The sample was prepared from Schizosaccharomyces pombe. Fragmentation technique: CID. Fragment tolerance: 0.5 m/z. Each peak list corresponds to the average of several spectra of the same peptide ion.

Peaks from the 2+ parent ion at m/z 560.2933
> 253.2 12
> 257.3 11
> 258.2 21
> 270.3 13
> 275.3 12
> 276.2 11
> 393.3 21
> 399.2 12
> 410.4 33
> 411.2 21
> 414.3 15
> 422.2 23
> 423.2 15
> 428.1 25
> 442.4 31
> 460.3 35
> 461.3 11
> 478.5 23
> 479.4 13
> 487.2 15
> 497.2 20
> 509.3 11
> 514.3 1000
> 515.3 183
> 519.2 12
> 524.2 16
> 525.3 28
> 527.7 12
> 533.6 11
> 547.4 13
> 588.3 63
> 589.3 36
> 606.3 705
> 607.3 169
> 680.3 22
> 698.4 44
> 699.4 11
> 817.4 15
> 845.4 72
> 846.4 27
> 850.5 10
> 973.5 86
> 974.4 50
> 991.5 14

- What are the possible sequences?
  IREDPSFQK, probability 99%

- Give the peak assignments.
  b4 (514.3) | y5 (606.3) | b4 13C (515.3) | y5 13C (607.3) | b8 (973.5) | b7 (845.4) | y5-18 (588.3) | b8 13C (974.4) | b6 (698.4) | b7 13C (846.4) | y3 (422.2) | b6-18 (680.3) | y2-17 (258.2) | b4-17 (497.2) | b6 13C (699.4)

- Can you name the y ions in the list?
  y3 and y5.

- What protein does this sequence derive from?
  Large ribosomal subunit protein uL18A (rpl501, P52822), residues 247 to 255 (shared; other genes: 1).